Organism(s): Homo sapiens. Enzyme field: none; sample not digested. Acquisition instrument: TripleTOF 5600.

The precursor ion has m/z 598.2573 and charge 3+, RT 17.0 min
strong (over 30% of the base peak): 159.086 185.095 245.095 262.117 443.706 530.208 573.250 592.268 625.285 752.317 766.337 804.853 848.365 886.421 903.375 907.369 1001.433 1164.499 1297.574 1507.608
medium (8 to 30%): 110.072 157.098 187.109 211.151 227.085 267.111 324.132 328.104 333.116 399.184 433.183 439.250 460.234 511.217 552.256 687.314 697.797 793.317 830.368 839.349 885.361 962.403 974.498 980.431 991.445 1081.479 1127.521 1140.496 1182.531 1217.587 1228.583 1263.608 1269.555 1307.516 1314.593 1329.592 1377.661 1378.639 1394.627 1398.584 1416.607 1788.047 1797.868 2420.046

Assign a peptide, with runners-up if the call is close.
1. PSTEDVYDCRVEHWG - high

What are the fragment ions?
110.07 = H immonium, 157.10 = a2, 185.10 = b2, 262.12 = y2, 267.11 = internal EH, 399.18 = y3, 443.71 = y7++, 530.21 = b5, 552.26 = internal VEHW, 592.27 = p-H2O+++, 697.80 = b12++, 766.34 = b13++, 804.85 = y13++, 839.35 = y14-H2O++, 848.37 = y14++, 886.42 = y7, 907.37 = b8, 1001.43 = y8, 1164.50 = y9, 1263.61 = y10, 1378.64 = y11, 1394.63 = b12, 1507.61 = y12

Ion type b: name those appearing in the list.
b2, b5, b8, b12 and b13.

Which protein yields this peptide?
HLA class II histocompatibility antigen, DR alpha chain (HLA-DRA, P01903), residues 180 to 194.

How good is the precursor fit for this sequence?
theoretical_mz=598.2580; error=-1.2 ppm.